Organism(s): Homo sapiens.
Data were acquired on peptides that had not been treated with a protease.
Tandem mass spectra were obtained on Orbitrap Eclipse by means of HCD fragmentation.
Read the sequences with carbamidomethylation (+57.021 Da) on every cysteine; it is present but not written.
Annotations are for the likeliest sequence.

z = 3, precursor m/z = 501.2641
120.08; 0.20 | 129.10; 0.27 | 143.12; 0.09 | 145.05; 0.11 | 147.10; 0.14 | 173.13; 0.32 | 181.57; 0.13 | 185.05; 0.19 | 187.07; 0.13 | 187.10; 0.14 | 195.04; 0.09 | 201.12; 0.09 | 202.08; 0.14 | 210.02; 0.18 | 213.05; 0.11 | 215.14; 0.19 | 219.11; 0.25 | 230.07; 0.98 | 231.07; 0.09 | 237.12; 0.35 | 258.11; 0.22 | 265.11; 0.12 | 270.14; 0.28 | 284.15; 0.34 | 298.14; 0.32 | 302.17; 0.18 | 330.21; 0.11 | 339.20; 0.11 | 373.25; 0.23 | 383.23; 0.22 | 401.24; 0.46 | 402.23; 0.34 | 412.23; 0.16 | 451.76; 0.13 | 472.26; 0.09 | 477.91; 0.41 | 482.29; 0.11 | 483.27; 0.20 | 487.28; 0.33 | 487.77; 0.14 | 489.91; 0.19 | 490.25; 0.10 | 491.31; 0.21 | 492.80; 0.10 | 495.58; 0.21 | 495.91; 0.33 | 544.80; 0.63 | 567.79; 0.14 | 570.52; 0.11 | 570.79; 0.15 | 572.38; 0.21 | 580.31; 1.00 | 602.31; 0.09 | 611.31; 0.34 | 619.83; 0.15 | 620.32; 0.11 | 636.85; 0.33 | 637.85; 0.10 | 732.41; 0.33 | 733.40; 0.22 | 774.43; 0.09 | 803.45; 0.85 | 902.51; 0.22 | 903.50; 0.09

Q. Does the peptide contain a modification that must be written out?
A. No, nothing to report.

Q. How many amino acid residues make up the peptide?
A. It contains 14 residues.

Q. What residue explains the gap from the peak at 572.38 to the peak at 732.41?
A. Spacing 160.03 -> cysteine (C) with carbamidomethylation, residue mass 160.03.

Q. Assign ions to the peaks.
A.
580.31 → y11^2+
230.07 → b2
803.45 → y7
544.80 → y10^2+
402.23 → y7^2+
636.85 → y12^2+
495.91 → p-NH3^3+ isotope
487.28 → y9^2+
732.41 → y6
373.25 → y3
258.11 → int ADA
902.51 → y8
495.58 → p-NH3^3+
572.38 → y5
202.08 → a2
451.76 → y8^2+
213.05 → b2-NH3

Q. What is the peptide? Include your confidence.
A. DNIADAVACAKRVV (confidence 0.99)

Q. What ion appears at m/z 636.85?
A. The peak at m/z 636.85 is the ion y12^2+, which here means the last 12 residues (IADAVACAKRVV), charge 2+.

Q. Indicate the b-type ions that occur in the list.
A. b2.